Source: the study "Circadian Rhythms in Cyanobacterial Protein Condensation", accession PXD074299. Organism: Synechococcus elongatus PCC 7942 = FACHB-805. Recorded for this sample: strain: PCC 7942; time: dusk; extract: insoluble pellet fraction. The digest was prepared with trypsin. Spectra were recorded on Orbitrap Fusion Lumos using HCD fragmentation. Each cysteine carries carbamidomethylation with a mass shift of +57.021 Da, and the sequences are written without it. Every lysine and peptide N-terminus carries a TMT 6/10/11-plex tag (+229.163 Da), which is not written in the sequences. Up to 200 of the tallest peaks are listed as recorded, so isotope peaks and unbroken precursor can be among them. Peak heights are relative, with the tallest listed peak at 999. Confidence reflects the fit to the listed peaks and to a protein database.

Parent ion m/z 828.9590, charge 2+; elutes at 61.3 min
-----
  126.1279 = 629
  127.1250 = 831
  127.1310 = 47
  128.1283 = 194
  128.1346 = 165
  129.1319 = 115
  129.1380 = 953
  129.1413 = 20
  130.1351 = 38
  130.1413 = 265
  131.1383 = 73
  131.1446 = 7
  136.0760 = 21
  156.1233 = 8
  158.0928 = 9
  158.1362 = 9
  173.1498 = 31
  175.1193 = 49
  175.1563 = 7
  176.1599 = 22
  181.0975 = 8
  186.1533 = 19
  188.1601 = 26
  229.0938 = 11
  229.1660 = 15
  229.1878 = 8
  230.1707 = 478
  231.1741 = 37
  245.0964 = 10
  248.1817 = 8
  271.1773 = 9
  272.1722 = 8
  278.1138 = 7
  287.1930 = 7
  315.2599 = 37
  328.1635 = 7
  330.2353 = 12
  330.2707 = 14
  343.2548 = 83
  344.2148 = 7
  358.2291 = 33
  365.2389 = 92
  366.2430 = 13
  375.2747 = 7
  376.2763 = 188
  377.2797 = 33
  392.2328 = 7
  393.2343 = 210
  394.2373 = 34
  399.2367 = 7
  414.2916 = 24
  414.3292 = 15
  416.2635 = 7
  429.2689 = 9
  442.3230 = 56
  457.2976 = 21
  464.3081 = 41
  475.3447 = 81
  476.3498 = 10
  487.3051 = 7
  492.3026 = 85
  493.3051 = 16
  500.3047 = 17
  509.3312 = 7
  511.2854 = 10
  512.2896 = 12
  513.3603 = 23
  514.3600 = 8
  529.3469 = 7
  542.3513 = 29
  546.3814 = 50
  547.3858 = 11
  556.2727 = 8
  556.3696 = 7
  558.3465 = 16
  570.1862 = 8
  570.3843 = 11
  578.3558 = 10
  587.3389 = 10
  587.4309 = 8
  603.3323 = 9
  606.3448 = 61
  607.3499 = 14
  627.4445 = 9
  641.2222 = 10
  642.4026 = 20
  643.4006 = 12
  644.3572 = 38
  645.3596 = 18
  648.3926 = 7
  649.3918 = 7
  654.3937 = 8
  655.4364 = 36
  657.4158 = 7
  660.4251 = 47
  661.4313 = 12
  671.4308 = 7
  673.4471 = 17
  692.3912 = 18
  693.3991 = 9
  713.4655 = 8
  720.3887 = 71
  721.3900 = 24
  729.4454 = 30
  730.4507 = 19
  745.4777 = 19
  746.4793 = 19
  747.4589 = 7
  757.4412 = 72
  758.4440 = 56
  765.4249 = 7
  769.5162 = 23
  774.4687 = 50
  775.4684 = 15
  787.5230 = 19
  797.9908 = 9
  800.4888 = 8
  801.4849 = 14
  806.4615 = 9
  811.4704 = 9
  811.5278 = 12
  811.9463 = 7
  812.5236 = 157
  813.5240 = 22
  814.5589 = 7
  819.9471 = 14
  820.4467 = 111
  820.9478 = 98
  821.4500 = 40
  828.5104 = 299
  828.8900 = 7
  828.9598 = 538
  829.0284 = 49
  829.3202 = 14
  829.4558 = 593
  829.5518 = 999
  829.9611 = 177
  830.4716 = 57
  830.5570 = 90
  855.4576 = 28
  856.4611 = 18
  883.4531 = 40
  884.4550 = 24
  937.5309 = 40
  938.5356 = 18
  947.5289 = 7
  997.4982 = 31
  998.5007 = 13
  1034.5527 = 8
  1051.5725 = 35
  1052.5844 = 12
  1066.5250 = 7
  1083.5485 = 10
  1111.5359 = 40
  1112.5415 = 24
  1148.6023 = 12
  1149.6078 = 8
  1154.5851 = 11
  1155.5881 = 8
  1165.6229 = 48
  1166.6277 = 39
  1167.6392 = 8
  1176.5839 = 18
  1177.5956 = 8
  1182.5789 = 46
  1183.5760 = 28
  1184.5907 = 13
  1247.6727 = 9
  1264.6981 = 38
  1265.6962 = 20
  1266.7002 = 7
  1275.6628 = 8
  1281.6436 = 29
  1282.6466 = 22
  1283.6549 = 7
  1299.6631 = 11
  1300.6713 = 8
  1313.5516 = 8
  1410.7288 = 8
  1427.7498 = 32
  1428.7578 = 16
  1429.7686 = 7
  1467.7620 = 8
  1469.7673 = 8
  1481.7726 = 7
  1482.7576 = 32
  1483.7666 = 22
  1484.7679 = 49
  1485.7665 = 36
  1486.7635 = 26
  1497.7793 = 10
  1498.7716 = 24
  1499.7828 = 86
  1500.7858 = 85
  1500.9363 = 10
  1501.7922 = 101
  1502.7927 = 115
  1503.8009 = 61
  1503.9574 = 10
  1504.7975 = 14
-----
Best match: YVNNYNNAVK (confidence 99%)
PTMs: only the fixed ones
Theoretical neutral mass: 1655.9037 Da
Error: -0.2 ppm
Intensity explained: 66%
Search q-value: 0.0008
Species: Synechococcus elongatus
Cleavage: one end was not made by the enzyme
Residues the ladder does not order: none
Labelled peaks:
126.1279,reporter ion
127.1250,reporter ion
127.1310,reporter ion
128.1283,reporter ion
128.1346,reporter ion
129.1319,reporter ion
129.1380,reporter ion
129.1413,reporter ion
130.1351,reporter ion
130.1413,reporter ion
131.1383,reporter ion
131.1446,reporter ion
136.0760,Y immonium
229.0938,internal NN
230.1707,whole tag
231.1741,whole tag iso1
278.1138,internal NY
328.1635,internal VNN
365.2389,a1
366.2430,a1 iso1
376.2763,y1
377.2797,y1 iso1
393.2343,b1
394.2373,b1 iso1
464.3081,a2
475.3447,y2
476.3498,y2 iso1
492.3026,b2
493.3051,b2 iso1
546.3814,y3
547.3858,y3 iso1
578.3558,a3
606.3448,b3
607.3499,b3 iso1
660.4251,y4
661.4313,y4 iso1
692.3912,a4
693.3991,a4 iso1
720.3887,b4
721.3900,b4 iso1
757.4412,y5-NH3
758.4440,y5-NH3 iso1
774.4687,y5
775.4684,y5 iso1
819.9471,prec-H2O^2+
820.4467,prec-NH3^2+
820.9478,prec-NH3^2+ iso1
821.4500,prec-NH3^2+ iso2
828.9598,prec^2+
829.4558,prec^2+ iso1
829.9611,prec^2+ iso2
830.4716,prec^2+ iso3
855.4576,a5
856.4611,a5 iso1
883.4531,b5
884.4550,b5 iso1
937.5309,y6
938.5356,y6 iso1
997.4982,b6
998.5007,b6 iso1
1034.5527,y7-NH3
1051.5725,y7
1052.5844,y7 iso1
1083.5485,a7
1111.5359,b7
1112.5415,b7 iso1
1154.5851,a8
1155.5881,a8 iso1
1165.6229,y8
1166.6277,y8 iso1
1167.6392,y8 iso2
1182.5789,b8
1183.5760,b8 iso1
1184.5907,b8 iso2
1281.6436,b9
1282.6466,b9 iso1
1283.6549,b9 iso2